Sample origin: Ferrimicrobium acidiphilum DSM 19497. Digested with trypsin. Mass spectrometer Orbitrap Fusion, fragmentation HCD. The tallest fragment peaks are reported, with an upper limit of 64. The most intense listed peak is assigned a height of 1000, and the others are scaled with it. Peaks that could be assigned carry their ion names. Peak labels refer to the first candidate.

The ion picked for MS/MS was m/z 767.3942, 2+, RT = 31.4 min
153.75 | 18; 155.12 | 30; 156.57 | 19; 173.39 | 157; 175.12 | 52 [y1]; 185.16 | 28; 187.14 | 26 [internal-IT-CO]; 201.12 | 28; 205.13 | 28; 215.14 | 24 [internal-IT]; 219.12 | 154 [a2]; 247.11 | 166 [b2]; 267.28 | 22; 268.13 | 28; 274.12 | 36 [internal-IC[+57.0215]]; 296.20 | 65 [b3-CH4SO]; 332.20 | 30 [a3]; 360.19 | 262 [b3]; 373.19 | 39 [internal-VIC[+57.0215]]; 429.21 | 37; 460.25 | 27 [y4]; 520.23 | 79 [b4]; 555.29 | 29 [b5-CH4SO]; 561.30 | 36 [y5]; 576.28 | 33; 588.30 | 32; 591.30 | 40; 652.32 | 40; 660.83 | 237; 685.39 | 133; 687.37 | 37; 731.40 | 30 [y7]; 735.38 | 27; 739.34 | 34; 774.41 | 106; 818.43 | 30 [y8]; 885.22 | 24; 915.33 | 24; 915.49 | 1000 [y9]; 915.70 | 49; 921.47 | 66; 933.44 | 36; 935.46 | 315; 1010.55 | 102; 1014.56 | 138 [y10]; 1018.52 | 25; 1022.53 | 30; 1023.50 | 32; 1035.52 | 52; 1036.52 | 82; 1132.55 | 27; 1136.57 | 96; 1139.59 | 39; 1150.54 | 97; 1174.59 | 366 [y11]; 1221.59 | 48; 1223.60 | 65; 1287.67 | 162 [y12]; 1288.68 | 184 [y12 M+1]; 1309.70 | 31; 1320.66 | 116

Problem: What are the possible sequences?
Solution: {"M[+15.9949]VIC[+57.0215]VPSGITGVER": "99%"}

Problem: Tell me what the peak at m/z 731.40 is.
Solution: m/z 731.40: y7, the last 7 residues (GITGVER), charge 1+.

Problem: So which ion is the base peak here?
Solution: The ion y9 accounts for m/z 915.49: the last 9 residues (PSGITGVER), charge 1+.